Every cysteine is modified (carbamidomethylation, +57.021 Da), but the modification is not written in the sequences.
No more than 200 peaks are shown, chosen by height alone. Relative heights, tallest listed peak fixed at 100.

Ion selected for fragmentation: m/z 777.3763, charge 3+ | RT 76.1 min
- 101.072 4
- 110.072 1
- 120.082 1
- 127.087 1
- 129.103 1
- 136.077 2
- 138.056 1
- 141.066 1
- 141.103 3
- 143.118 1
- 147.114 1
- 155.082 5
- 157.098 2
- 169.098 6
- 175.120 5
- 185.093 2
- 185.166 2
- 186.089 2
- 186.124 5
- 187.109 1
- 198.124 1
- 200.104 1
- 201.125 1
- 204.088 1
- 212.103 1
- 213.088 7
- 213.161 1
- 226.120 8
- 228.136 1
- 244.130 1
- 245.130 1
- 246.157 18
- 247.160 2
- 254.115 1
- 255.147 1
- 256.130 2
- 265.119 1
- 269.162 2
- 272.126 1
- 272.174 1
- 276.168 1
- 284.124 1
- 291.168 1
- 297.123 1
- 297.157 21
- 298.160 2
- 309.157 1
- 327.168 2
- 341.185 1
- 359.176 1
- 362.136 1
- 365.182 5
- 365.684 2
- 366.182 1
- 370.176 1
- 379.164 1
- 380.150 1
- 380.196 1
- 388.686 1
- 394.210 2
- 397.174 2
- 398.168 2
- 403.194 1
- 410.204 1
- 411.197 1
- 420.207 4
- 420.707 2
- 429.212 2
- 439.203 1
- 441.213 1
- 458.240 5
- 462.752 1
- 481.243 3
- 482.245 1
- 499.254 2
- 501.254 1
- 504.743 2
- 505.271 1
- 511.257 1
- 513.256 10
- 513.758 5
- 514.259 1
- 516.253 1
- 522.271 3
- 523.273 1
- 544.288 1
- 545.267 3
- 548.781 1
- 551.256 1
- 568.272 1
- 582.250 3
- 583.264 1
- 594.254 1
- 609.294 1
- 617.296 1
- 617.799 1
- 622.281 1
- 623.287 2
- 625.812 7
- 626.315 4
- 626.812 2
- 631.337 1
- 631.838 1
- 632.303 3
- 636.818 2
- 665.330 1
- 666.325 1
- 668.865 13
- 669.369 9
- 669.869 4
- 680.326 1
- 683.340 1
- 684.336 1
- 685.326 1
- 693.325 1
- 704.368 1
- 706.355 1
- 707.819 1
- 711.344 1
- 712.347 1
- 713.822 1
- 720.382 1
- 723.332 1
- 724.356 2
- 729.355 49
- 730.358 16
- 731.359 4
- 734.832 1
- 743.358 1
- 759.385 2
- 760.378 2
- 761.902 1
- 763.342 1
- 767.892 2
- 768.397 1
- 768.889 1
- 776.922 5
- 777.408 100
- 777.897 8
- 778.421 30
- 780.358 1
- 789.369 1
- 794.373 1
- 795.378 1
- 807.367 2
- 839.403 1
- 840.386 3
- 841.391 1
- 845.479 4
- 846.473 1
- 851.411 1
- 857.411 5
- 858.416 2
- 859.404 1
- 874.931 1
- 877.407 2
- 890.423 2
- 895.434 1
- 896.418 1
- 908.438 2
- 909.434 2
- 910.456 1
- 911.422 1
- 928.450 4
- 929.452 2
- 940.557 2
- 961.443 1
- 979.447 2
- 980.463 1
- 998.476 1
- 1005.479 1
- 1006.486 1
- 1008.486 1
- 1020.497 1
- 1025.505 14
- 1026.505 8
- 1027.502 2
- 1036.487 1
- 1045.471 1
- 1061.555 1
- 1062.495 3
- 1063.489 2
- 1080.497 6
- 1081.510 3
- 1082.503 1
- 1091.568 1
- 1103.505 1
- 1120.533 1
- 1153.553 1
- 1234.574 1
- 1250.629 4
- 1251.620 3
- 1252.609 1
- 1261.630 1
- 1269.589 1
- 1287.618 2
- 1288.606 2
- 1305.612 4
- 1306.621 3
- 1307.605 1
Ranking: {"GGAPDPSPGATATPGAPAQPSSPDAR": "99%"}
Chemical formula: C97H152N30O37 | Precursor mass error: +5.8 ppm | Bond coverage: 17 of 25 | Protein: Zinc finger and BTB domain-containing protein 7A (ZBTB7A, O95365) | Species: Homo sapiens
Labelled peaks: 101.07: imm Q, 127.09: internal PG-CO, 141.10: internal AP-CO, 155.08: internal PG, 157.10: internal PS-CO, 169.10: internal AP, 175.12: y1, 185.09: internal PS, 186.09: b3, 198.12: internal QP-CO, 200.10: internal AQ, 213.09: internal PD, 226.12: internal QP, 244.13: internal ATA, 246.16: y2, 247.16: y2 isotope, 254.12: internal PSS-H2O, 256.13: internal TPG, 272.13: internal PSS, 284.12: internal APD, 297.16: internal PAQ, 298.16: internal PAQ isotope, 327.17: internal PGAT, 365.18: y7^2+, 365.68: y7^2+ isotope, 366.18: y7^2+ 2nd isotope, 370.18: a5, 394.21: internal PAQP, 397.17: internal PDPS, 398.17: b5, 410.20: internal PSPGA, 420.21: y8-H2O^2+, 420.71: y8-H2O^2+ isotope, 429.21: y8^2+, 441.21: y4-NH3, 458.24: y4, 481.24: internal PAQPS, 482.25: internal PAQPS isotope, 499.25: internal PGATAT, 504.74: y10-NH3^2+, 513.26: y10^2+, 513.76: y10^2+ isotope, 514.26: y10^2+ 2nd isotope, 522.27: internal PGAPAQ, 523.27: internal PGAPAQ isotope, 545.27: y5, 548.78: y11^2+, 568.27: y12-H2O^2+, 582.25: b7, 617.30: y13-NH3^2+, 617.80: y13-NH3^2+ isotope, 625.81: y13^2+, 626.32: y13^2+ isotope, 626.81: y13^2+ 2nd isotope, 632.30: y6, 711.34: y7-H2O, 729.36: y7, 730.36: y7 isotope, 731.36: y7 2nd isotope, 807.37: b10, 839.40: y8-H2O, 840.39: y8-NH3, 841.39: y8-NH3 isotope, 857.41: y8, 858.42: y8 isotope, 874.93: y19^2+, 909.43: y20-H2O^2+, 911.42: y9-NH3, 928.45: y9, 929.45: y9 isotope, 961.44: b12-H2O, 979.45: b12, 1008.49: y10-NH3, 1025.51: y10, 1026.51: y10 isotope, 1027.50: y10 2nd isotope, 1062.50: b13-H2O, 1063.49: b13-H2O isotope, 1080.50: b13, 1153.55: y12, 1234.57: b15, 1250.63: y13, 1287.62: b16-H2O, 1305.61: b16, 1306.62: b16 isotope

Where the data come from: The sample was obtained from Homo sapiens. Conditions of this sample: material: colorectal tissue, microdissected cells (FFPE); clinical group: cancer. The peptides result from digestion with trypsin. Fragmentation was done with HCD.